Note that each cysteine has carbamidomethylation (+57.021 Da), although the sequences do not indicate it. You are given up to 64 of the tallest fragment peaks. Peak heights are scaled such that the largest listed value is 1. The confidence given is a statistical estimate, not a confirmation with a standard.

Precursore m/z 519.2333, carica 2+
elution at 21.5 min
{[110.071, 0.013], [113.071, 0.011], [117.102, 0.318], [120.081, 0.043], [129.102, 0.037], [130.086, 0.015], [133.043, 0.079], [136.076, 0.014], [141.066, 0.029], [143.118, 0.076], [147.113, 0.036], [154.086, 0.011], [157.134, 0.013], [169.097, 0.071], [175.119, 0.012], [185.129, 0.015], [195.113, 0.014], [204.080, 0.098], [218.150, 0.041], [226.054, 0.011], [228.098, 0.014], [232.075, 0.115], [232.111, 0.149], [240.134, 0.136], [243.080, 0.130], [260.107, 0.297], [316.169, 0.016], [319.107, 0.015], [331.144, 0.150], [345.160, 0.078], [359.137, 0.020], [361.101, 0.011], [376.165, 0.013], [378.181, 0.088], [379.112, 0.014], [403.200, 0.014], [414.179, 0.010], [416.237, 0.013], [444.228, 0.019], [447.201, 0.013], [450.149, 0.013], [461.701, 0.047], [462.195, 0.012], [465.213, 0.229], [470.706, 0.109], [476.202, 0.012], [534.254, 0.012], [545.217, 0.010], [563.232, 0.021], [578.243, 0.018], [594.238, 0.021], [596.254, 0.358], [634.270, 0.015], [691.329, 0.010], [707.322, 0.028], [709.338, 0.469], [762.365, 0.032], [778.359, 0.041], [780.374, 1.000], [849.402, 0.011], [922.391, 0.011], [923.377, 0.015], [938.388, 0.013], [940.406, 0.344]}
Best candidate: VCALM(ox)S(-h2o)CAK (confidence 90%)
Modifications: oxidation on M5 and dehydration on S6
Elemental formula: C41H72N12O13S3
Theoretical neutral mass: 1036.4504 Da
Mass error: +1.6 ppm
Backbone bonds with an ion: 8 of 8
Precursor neutral mass: 1036.452 Da
Residues the ladder does not order: none
Fragment annotation:
{[110.071, 0.013] (none), [113.071, 0.011] (none), [117.102, 0.318] (none), [120.081, 0.043] (none), [129.102, 0.037] (y(1)-H2O), [130.086, 0.015] (y(1)-NH3), [133.043, 0.079] (immonium C(cam)), [136.076, 0.014] (none), [141.066, 0.029] (none), [143.118, 0.076] (none), [147.113, 0.036] (y(1)), [154.086, 0.011] (none), [157.134, 0.013] (none), [169.097, 0.071] (none), [175.119, 0.012] (none), [185.129, 0.015] (none), [195.113, 0.014] (none), [204.080, 0.098] (none), [218.150, 0.041] (y(2)), [226.054, 0.011] (none), [228.098, 0.014] (none), [232.075, 0.115] (none), [232.111, 0.149] (a(2)), [240.134, 0.136] (none), [243.080, 0.130] (none), [260.107, 0.297] (b(2)), [316.169, 0.016] (none), [319.107, 0.015] (none), [331.144, 0.150] (b(3)), [345.160, 0.078] (y(6)-H2O^2), [359.137, 0.020] (none), [361.101, 0.011] (none), [376.165, 0.013] (none), [378.181, 0.088] (y(3)), [379.112, 0.014] (none), [403.200, 0.014] (none), [414.179, 0.010] (none), [416.237, 0.013] (none), [444.228, 0.019] (b(4)), [447.201, 0.013] (y(4)), [450.149, 0.013] (none), [461.701, 0.047] (none), [462.195, 0.012] (none), [465.213, 0.229] (none), [470.706, 0.109] (none), [476.202, 0.012] (none), [534.254, 0.012] (none), [545.217, 0.010] (none), [563.232, 0.021] (none), [578.243, 0.018] (none), [594.238, 0.021] (y(5)), [596.254, 0.358] (none), [634.270, 0.015] (none), [691.329, 0.010] (none), [707.322, 0.028] (y(6)), [709.338, 0.469] (none), [762.365, 0.032] (none), [778.359, 0.041] (y(7)), [780.374, 1.000] (none), [849.402, 0.011] (none), [922.391, 0.011] (none), [923.377, 0.015] (none), [938.388, 0.013] (y(8)), [940.406, 0.344] (none)}

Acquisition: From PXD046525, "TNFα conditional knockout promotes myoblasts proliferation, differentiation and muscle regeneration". The sample analysed here came from Mus musculus. Nuclear/cytoplasmic protein kit extraction, sonication, acetone precipitation, trypsin digestion, DTT/IAA; nanoLC (EASY-nLC 1200, 25 cm C18, 90 min gradient) on Orbitrap Exploris 480 with FAIMS (-45/-65 V), DDA top-25 HCD. Sample conditions: material: primary myoblasts; genotype: floxed control (Tnf flox); time: 2 days differentiation; extract: cytoplasmic protein fraction. Digestion enzyme: trypsin. Measured on Orbitrap Exploris 480 (HCD).